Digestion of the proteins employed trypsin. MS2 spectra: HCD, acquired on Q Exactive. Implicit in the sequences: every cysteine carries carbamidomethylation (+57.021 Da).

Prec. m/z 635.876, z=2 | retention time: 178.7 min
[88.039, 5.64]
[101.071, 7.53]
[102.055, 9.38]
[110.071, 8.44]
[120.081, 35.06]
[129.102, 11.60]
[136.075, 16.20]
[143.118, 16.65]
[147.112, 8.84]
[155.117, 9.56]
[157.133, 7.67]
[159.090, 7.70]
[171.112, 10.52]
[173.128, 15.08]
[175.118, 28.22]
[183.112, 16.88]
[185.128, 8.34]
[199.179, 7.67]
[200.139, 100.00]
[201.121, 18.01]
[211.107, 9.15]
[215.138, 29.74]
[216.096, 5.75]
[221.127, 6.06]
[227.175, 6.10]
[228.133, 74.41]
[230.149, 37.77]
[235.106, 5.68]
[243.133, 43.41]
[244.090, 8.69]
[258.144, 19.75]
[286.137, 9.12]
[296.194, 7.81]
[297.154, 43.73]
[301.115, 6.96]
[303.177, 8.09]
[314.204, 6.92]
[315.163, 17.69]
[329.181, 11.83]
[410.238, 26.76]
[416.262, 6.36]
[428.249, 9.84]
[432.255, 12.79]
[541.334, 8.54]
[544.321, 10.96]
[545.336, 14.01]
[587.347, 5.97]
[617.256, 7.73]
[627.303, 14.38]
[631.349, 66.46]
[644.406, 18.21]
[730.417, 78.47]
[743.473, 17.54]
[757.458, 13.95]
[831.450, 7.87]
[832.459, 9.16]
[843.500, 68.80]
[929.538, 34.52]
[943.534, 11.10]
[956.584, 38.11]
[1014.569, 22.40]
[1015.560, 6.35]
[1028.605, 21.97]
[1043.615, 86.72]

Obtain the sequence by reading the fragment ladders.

Precursor: m/z 635.876; charge: 2+; neutral mass: 1269.737 Da.

y series, reading in from the C-terminus, initial value water plus a proton (19.018):
y1 175.118: +156.100 = R
y2 303.177: +128.059 = Q
y3 416.262: +113.085 = L/I
y4 544.321: +128.059 = Q
y5 631.349: +87.028 = S
y6 730.417: +99.068 = V
y7 843.500: +113.083 = L/I
y8 956.584: +113.084 = L/I
y9 1043.615: +87.031 = S
Gap between the last y ion and the whole peptide (MH+): 227.13 = a gap (could be A + R, or L/I + N, or Q + V, in either order)

The b series goes from the N-terminus, and its starting value is a proton (1.007):
b2 228.133: +227.126 = a gap (could be A + R, or L/I + N, or Q + V, in either order)
b3 315.163: +87.030 = S
b4 428.249: +113.086 = L/I
b5 541.334: +113.085 = L/I

Reading, N- to C-terminus: <gap 227.126>SLLVSQLQR (unresolved stretches are given as masses). Read L as L or I.

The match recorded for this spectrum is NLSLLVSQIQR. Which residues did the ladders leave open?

The gap of 227.126 is NL, calculated 227.127.
Whole peptide: calculated 1269.740 Da, measured 1269.737.

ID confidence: almost certain
Annotated peaks:
* 200.139 = a(2)
* 1043.615 = y(9)
* 730.417 = y(6)
* 228.133 = b(2)
* 843.500 = y(7)
* 631.349 = y(5)
* 297.154 = b(3)-H2O
* 956.584 = y(8)
* 175.118 = y(1)
* 410.238 = b(4)-H2O
* 201.121 = int. LS
* 315.163 = b(3)
* 183.112 = int. LS-H2O
* 173.128 = int. LS-CO
* 329.181 = int. SQI
* 544.321 = y(4)
* 428.249 = b(4)
* 211.107 = b(2)-NH3
* 541.334 = b(5)
* 303.177 = y(2)
* 296.194 = int. LSL-H2O
* 199.179 = int. LL-CO
* 101.071 = imm(Q)
* 314.204 = int. LSL
* 416.262 = y(3)
* 227.175 = int. LL
* 216.096 = int. SQ